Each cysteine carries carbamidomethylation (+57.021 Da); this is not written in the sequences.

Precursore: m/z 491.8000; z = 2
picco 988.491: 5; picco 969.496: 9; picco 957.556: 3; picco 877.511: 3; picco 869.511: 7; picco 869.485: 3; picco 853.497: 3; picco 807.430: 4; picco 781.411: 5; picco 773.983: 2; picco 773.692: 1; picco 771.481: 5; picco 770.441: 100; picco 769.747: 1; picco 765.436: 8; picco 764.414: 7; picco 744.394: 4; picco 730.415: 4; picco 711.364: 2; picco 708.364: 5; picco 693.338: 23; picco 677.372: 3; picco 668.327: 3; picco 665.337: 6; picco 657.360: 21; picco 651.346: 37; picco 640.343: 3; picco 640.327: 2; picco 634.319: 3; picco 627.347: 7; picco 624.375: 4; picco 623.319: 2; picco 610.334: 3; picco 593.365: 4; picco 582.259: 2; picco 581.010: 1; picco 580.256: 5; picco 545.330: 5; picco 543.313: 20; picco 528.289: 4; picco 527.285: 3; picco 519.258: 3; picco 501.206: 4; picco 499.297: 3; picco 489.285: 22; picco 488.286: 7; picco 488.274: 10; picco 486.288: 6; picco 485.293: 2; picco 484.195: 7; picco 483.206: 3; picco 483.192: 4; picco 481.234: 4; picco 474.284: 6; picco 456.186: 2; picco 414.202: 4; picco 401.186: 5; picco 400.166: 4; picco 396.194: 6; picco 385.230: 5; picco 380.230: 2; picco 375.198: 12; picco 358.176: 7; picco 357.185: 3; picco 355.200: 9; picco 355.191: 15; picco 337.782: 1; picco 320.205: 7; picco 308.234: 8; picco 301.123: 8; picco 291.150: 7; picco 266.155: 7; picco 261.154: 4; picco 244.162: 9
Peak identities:
770.441,y7
657.360,y6
543.313,y5
355.200,y3-H2O
244.162,y2
308.234,b3-H2O
869.511,y8
486.288,y4
593.365,b6-NH3
640.327,y6-NH3
Best hit: IVLNGLEPK (confidence 99%)
PTMs: none
Elemental formula: C45H79N11O13
Bonds covered: 6 of 8
Organism: Flavobacterium johnsoniae
Order taken from the database: L6-E7, P8-K9
Probable co-eluting peptide: EAYHPILYLNNK, charge 3, m/z 492.26; its peaks: y2 261.154, y3 375.198, y4 488.286, b4 501.206, y5 651.346, y7 877.511

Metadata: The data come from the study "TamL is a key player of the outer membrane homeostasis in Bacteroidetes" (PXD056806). Taxon: Flavobacterium johnsoniae. Conditions of this sample: medium: CYE medium. The peptides result from digestion with trypsin. Data acquired on timsTOF Pro.